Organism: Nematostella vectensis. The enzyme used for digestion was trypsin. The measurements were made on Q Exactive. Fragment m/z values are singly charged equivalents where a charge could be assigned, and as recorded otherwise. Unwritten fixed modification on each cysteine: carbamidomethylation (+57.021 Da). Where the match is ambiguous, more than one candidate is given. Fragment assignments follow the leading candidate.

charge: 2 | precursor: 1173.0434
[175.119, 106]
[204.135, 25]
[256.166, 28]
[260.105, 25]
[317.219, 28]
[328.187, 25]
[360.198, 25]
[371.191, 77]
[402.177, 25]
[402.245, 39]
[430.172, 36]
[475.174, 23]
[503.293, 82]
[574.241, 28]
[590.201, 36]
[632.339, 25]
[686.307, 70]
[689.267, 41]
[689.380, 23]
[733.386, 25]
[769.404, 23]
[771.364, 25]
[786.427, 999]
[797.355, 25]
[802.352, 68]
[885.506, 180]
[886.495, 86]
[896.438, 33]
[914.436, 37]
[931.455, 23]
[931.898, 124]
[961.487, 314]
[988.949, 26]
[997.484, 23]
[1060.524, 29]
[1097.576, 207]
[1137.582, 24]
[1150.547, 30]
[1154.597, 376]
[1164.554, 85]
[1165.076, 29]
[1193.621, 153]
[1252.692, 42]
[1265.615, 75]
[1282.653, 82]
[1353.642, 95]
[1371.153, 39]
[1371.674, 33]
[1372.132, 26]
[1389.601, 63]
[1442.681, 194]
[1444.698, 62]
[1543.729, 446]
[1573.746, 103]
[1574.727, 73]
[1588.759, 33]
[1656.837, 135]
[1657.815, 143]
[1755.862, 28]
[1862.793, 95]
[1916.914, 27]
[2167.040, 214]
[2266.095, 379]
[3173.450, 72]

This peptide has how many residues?
20 residues.

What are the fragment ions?
y1 = 175.119; y3 = 402.245; y4 = 503.293; y5 = 689.380; y6 = 786.427; y9 = 1097.576; y10 = 1154.597; y11 = 1282.653; y12 = 1442.681; y13 = 1543.729; b4 = 430.172; b5 = 590.201; b6 = 689.267; b7 = 802.352; y6-17 = 769.404; y11-17 = 1265.615; a4 = 402.177; internal CV = 260.105; internal AGWC = 475.174

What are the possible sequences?
DAGWCVLTCQGPDVPWTNLR - high, 99%

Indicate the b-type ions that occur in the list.
b4, b5, b6 and b7.

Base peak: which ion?
mz=786.427; ion=y6; description=the last 6 residues (PWTNLR), charge 1+